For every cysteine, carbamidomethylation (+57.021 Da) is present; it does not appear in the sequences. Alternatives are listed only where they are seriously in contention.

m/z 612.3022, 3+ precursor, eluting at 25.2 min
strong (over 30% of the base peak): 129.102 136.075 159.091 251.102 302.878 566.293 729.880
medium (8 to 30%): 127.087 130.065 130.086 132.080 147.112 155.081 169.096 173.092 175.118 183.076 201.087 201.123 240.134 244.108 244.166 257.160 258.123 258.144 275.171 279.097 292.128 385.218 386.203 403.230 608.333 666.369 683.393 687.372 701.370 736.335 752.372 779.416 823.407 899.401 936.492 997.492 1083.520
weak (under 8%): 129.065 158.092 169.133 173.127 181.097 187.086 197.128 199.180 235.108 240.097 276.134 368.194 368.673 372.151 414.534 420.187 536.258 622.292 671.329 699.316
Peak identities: 147.112 [y1+], 275.171 [y2+], 403.230 [y3+], 566.293 [y4+], 752.372 [y5+], 823.407 [y6+], 936.492 [y7+], 201.087 [b2+], 372.151 [b4+], 622.292 [b6+], 736.335 [b7+], 368.673 [b7++], 899.401 [b8+], 1083.520 [b10+], 129.102 [y1-H2O+], 130.086 [y1-NH3+], 257.160 [y2-H2O+], 258.144 [y2-NH3+], 385.218 [y3-H2O+], 386.203 [y3-NH3+], 183.076 [b2-H2O+], 240.097 [b3-H2O+], 173.092 [a2+], 258.123 [int(AW)], 292.128 [int(YQ)], 420.187 [int(YQQ)], 136.075 [imm. Y], 159.091 [imm. W]
Top hit: [Acetyl]-ASGNIHNYLAWYQQK
Certainty: probable
Chemical formula: C84H119N23O24 | Calculated monoisotopic mass: 1833.8798 Da | Error: +2.7 ppm | Matched intensity: 52% | Observed mass: 1833.885 Da | Residues the ladder does not order: A1-S2, G3-N4, I5-H6

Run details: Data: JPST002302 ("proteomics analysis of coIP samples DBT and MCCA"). Derived from Mus musculus. The sample: genotype: wild type; treatment: IgG control pull-down. The peptides come from proteins digested with trypsin. Recorded with HCD fragmentation (instrument: Q Exactive).